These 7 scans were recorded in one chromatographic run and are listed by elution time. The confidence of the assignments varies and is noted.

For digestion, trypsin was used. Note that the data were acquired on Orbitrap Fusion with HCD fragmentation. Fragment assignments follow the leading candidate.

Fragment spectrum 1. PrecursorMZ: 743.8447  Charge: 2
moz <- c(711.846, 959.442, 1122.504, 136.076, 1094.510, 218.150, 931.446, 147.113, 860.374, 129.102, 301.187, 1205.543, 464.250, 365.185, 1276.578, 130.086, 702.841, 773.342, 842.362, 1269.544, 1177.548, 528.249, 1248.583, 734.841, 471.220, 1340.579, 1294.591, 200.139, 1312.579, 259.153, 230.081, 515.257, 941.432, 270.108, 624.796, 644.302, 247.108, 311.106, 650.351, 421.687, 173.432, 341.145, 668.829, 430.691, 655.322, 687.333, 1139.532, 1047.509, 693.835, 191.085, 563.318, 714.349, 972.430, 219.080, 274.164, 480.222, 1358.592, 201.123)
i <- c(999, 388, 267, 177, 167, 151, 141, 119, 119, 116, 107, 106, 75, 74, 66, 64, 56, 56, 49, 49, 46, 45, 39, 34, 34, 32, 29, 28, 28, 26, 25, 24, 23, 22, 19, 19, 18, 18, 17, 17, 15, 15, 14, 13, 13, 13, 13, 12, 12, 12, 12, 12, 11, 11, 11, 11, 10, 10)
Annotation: 147.113 -> y1, 218.150 -> y2, 365.185 -> y3, 528.249 -> y4, 714.349 -> y6, 972.430 -> y8, 515.257 -> b5, 644.302 -> b6, 773.342 -> b7, 860.374 -> b8, 430.691 -> b8^2, 959.442 -> b9, 480.222 -> b9^2, 1122.504 -> b10, 1269.544 -> b11, 1340.579 -> b12, 129.102 -> y1-H2O, 130.086 -> y1-NH3, 200.139 -> y2-H2O, 201.123 -> y2-NH3, 301.187 -> y3-CH4SO, 464.250 -> y4-CH4SO, 563.318 -> y5-CH4SO, 650.351 -> y6-CH4SO, 270.108 -> b3-H2O, 341.145 -> b4-H2O, 842.362 -> b8-H2O, 421.687 -> b8-H2O^2, 941.432 -> b9-H2O, 471.220 -> b9-H2O^2, 1205.543 -> b11-CH4SO, 1276.578 -> b12-CH4SO, 931.446 -> a9, 1094.510 -> a10, 1312.579 -> a12, 711.846 -> precursor-CH4SO^2, 734.841 -> precursor-H2O^2, 191.085 -> int. M[+15.9949]A-CO, 219.080 -> int. M[+15.9949]A, 311.106 -> int. YM[+15.9949], 136.076 -> Y immonium
Plausible peptides:
1) [+42.0106]-ASSAREESVYM[+15.9949]AK (confidence 99%)

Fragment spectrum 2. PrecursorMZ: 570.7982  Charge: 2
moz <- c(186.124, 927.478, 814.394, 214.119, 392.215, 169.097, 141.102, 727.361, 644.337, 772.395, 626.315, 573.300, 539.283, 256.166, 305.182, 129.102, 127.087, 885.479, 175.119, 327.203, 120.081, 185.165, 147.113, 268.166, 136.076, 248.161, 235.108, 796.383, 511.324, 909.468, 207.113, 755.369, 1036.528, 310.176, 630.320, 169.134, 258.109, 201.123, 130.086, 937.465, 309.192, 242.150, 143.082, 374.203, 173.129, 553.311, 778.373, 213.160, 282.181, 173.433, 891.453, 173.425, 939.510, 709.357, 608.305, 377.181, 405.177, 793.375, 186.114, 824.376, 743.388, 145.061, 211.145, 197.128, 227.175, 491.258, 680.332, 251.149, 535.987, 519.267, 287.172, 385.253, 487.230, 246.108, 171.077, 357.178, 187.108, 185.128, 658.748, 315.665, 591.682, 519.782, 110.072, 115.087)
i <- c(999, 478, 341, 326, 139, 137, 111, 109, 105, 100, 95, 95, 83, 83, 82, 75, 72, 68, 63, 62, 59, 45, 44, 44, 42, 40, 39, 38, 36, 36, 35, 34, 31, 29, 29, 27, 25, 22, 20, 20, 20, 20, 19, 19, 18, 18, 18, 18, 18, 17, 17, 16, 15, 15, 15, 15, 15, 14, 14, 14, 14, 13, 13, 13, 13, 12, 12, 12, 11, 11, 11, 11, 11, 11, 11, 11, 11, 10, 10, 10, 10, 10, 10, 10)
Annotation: 147.113 -> y1, 248.161 -> y2, 305.182 -> y3, 392.215 -> y4, 539.283 -> y5, 626.315 -> y6, 727.361 -> y7, 814.394 -> y8, 927.478 -> y9, 214.119 -> b2, 327.203 -> b3, 129.102 -> y1-H2O, 130.086 -> y1-NH3, 287.172 -> y3-H2O, 374.203 -> y4-H2O, 608.305 -> y6-H2O, 709.357 -> y7-H2O, 796.383 -> y8-H2O, 909.468 -> y9-H2O, 309.192 -> b3-H2O, 310.176 -> b3-NH3, 186.124 -> a2, 145.061 -> int. SG, 173.129 -> int. LS-CO, 185.165 -> int. VL-CO, 201.123 -> int. LS, 207.113 -> int. SF-CO, 213.160 -> int. VL, 235.108 -> int. SF, 246.108 -> int. SGT, 120.081 -> F immonium
Plausible peptides:
1) NVLSTSFSGTK (confidence 99%)

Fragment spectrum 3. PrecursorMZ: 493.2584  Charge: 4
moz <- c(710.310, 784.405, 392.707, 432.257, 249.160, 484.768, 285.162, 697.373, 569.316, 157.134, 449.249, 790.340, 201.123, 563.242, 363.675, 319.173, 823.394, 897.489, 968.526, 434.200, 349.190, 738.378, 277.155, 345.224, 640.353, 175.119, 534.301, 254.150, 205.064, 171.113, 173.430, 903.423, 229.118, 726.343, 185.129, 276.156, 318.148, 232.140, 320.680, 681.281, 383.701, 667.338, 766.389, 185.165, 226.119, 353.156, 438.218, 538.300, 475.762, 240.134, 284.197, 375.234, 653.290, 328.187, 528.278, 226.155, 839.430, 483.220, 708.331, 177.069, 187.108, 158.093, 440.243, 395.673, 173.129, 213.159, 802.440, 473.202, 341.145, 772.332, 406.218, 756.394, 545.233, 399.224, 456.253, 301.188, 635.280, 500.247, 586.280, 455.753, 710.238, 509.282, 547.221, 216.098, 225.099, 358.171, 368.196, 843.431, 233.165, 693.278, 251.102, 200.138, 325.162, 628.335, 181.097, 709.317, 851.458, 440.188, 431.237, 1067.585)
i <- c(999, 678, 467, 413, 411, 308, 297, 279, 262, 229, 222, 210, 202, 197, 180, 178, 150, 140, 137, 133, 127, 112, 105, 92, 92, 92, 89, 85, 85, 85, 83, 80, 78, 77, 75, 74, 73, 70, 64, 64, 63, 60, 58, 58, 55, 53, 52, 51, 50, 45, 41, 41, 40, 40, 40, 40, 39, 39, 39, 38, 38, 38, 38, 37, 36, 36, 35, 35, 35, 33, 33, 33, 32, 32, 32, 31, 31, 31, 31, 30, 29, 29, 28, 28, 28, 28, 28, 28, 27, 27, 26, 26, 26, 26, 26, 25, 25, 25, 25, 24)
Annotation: 175.119 -> y1, 232.140 -> y2, 345.224 -> y3, 640.353 -> y6, 320.680 -> y6^2, 697.373 -> y7, 349.190 -> y7^2, 784.405 -> y8, 392.707 -> y8^2, 897.489 -> y9, 449.249 -> y9^2, 968.526 -> y10, 484.768 -> y10^2, 534.301 -> y11^2, 205.064 -> b2, 318.148 -> b3, 547.221 -> b5, 790.340 -> b7, 395.673 -> b7^2, 903.423 -> b8, 158.093 -> y1-NH3, 766.389 -> y8-H2O, 383.701 -> y8-H2O^2, 440.243 -> y9-H2O^2, 475.762 -> y10-H2O^2, 254.150 -> b3-CH4SO, 368.196 -> b4-CH4SO, 483.220 -> b5-CH4SO, 726.343 -> b7-CH4SO, 772.332 -> b7-H2O, 839.430 -> b8-CH4SO, 177.069 -> a2, 284.197 -> int. IVA, 328.187 -> int. DIV, 353.156 -> int. GGHT, 358.171 -> int. NDK, 399.224 -> int. DIVA, 473.202 -> int. NDKD
Plausible peptides:
1) M[+15.9949]GLNDKDIVALSGGHTLGR (confidence 99%)
Probable second peptide in the scan: YLFEDGSR/2 at m/z 493.73, with 277.155 -> b2, 319.173 -> y3, 434.200 -> y4, 563.242 -> y5, 710.310 -> y6, 823.394 -> y7

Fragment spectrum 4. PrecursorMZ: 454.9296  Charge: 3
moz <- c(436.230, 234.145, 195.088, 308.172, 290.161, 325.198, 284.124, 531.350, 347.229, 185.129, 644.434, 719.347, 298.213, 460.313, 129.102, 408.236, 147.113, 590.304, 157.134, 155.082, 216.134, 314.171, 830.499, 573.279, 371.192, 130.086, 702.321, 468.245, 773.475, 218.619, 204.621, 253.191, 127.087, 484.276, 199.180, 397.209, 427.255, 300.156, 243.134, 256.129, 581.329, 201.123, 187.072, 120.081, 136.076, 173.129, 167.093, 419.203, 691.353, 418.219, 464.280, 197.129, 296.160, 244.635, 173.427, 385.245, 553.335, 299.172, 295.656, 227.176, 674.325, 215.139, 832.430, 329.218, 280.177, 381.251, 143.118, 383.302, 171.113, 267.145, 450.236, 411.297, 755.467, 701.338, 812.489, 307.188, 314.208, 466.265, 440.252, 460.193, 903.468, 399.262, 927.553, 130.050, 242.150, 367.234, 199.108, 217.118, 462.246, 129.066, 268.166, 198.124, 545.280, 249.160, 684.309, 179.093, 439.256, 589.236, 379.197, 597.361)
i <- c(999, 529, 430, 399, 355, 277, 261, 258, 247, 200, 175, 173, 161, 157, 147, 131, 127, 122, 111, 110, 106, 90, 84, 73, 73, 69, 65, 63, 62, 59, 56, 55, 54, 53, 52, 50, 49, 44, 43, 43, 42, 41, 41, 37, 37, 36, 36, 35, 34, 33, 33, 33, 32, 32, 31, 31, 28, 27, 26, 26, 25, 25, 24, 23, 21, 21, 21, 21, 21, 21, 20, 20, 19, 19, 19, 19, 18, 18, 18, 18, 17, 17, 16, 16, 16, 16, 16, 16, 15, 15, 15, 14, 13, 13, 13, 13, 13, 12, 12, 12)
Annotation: 147.113 -> y1, 234.145 -> y2, 347.229 -> y3, 460.313 -> y4, 531.350 -> y5, 644.434 -> y6, 773.475 -> y7, 830.499 -> y8, 927.553 -> y9, 464.280 -> y9^2, 195.088 -> b2, 308.172 -> b3, 436.230 -> b4, 218.619 -> b4^2, 267.145 -> b5^2, 590.304 -> b6, 295.656 -> b6^2, 719.347 -> b7, 832.430 -> b8, 903.468 -> b9, 129.102 -> y1-H2O, 130.086 -> y1-NH3, 216.134 -> y2-H2O, 217.118 -> y2-NH3, 329.218 -> y3-H2O, 314.208 -> y6-NH3^2, 755.467 -> y7-H2O, 812.489 -> y8-H2O, 290.161 -> b3-H2O, 418.219 -> b4-H2O, 419.203 -> b4-NH3, 573.279 -> b6-NH3, 701.338 -> b7-H2O, 702.321 -> b7-NH3, 167.093 -> a2, 280.177 -> a3, 408.236 -> a4, 691.353 -> a7, 127.087 -> int. PG-CO, 143.118 -> int. GL-CO, 155.082 -> int. PG, 157.134 -> int. LA-CO, 171.113 -> int. GL, 173.129 -> int. IS-CO, 185.129 -> int. LA, 187.072 -> int. GE, 199.180 -> int. LI-CO, 201.123 -> int. IS, 215.139 -> int. EL-CO, 227.176 -> int. LI, 242.150 -> int. LQ, 243.134 -> int. EL, 284.124 -> int. PGE, 296.160 -> int. ELA-H2O, 298.213 -> int. LAL, 299.172 -> int. GLQ, 300.156 -> int. GEL, 314.171 -> int. ELA, 371.192 -> int. GELA, 385.245 -> int. ALIS, 397.209 -> int. PGEL, 411.297 -> int. LALI, 427.255 -> int. ELAL, 468.245 -> int. PGELA, 581.329 -> int. PGELAL
Plausible peptides:
1) HGLQPGELALISK (confidence 99%)

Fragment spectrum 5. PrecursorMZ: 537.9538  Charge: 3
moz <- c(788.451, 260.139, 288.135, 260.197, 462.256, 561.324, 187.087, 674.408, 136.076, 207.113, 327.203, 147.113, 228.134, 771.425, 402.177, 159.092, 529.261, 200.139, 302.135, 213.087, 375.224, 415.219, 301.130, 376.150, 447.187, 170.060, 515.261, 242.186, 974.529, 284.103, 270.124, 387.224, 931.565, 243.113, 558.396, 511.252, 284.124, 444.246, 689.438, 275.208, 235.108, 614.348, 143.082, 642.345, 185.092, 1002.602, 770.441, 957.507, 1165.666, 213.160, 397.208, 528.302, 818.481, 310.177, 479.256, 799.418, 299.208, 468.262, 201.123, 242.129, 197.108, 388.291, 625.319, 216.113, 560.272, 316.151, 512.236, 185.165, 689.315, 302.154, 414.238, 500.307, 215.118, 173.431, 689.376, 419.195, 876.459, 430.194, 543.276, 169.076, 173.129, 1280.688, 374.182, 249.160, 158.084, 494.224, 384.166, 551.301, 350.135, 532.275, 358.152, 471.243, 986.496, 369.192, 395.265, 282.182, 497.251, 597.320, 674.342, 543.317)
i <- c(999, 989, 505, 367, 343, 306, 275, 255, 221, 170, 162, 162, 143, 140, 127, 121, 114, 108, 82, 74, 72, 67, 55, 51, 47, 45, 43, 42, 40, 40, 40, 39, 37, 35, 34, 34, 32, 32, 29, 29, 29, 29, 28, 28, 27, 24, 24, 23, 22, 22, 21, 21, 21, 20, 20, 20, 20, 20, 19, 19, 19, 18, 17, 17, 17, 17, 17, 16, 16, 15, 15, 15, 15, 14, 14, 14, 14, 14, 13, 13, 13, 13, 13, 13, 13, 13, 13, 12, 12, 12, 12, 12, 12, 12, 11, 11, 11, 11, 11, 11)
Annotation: 147.113 -> y1, 275.208 -> y2, 388.291 -> y3, 558.396 -> y5, 689.438 -> y6, 818.481 -> y7, 931.565 -> y8, 1002.602 -> y9, 1165.666 -> y10, 1280.688 -> y11, 689.376 -> y12^2, 235.108 -> b2, 447.187 -> b4, 207.113 -> a2, 419.195 -> a4, 532.275 -> precursor-NH3^3, 136.076 -> Y immonium
Plausible peptides:
1) AYPDYALEMGLIKK (confidence 90%)
Probable second peptide in the scan: TWNLVSDIK/2 at m/z 538.29, with 260.197 -> y2, 288.135 -> b2, 375.224 -> y3, 402.177 -> b3, 462.256 -> y4, 515.261 -> b4, 561.324 -> y5, 674.408 -> y6, 788.451 -> y7, 974.529 -> y8

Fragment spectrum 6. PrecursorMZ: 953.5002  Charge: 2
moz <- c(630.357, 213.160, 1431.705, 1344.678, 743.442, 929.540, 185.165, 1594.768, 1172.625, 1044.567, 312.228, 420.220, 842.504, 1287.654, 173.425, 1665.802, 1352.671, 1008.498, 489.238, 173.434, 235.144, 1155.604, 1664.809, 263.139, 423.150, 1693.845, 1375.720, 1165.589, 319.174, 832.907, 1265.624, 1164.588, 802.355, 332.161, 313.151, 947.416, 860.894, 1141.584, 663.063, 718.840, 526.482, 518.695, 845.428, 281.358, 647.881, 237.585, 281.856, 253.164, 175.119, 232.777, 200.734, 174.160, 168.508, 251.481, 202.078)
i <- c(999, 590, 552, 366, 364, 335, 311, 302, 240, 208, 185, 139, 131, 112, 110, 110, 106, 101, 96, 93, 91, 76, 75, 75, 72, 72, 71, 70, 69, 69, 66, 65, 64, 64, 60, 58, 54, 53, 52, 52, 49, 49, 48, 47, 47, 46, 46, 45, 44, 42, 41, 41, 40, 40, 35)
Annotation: 175.119 -> y1, 319.174 -> y3, 420.220 -> y4, 630.357 -> y6, 743.442 -> y7, 842.504 -> y8, 929.540 -> y9, 1044.567 -> y10, 1172.625 -> y11, 1287.654 -> y12, 1344.678 -> y13, 1431.705 -> y14, 1594.768 -> y15, 1693.845 -> y16, 213.160 -> b2, 312.228 -> b3, 1155.604 -> y11-NH3, 185.165 -> a2, 235.144 -> int. VY-CO, 263.139 -> int. VY, 423.150 -> int. YSGD
Plausible peptides:
1) VLVYSGDQDSVLPLTGSR (confidence 50%)
2) VLVYSGDQDSVIPLTGSR (confidence 50%)
The sequence fits with Ile and with Leu.

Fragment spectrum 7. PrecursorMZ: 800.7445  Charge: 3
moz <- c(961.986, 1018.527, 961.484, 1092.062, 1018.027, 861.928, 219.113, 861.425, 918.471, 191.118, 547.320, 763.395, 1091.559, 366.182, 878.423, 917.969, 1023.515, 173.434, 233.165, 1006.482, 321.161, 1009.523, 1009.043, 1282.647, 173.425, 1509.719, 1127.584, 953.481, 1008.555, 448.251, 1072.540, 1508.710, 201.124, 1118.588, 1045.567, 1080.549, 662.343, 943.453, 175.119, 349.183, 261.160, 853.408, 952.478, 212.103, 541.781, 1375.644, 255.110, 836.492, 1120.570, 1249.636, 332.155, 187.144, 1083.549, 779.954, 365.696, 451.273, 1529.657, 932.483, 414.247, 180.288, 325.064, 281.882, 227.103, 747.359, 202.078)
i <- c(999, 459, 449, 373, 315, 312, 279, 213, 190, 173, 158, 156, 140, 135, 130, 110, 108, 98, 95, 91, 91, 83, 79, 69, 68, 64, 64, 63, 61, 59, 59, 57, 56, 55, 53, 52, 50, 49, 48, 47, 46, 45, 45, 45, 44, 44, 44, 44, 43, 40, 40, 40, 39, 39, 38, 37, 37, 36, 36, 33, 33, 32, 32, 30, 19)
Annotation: 175.119 -> y1, 349.183 -> y3, 448.251 -> y4, 547.320 -> y5, 662.343 -> y6, 763.395 -> y7, 878.423 -> y8, 1006.482 -> y9, 1508.710 -> y13, 861.425 -> y15^2, 917.969 -> y16^2, 961.484 -> y17^2, 1018.027 -> y18^2, 1091.559 -> y19^2, 219.113 -> b2, 366.182 -> b3, 332.155 -> y3-NH3, 952.478 -> y17-H2O^2, 191.118 -> a2, 201.124 -> int. LS, 227.103 -> int. PE, 233.165 -> int. FL-CO, 261.160 -> int. FL, 414.247 -> int. SLGR, 861.928 -> y15^2 M+1, 918.471 -> y16^2 M+1, 961.986 -> y17^2 M+1, 1018.527 -> y18^2 M+1, 1509.719 -> y13 M+1
Plausible peptides:
1) FAFLSLGRPEYLQDTDVVSSR (confidence 99%)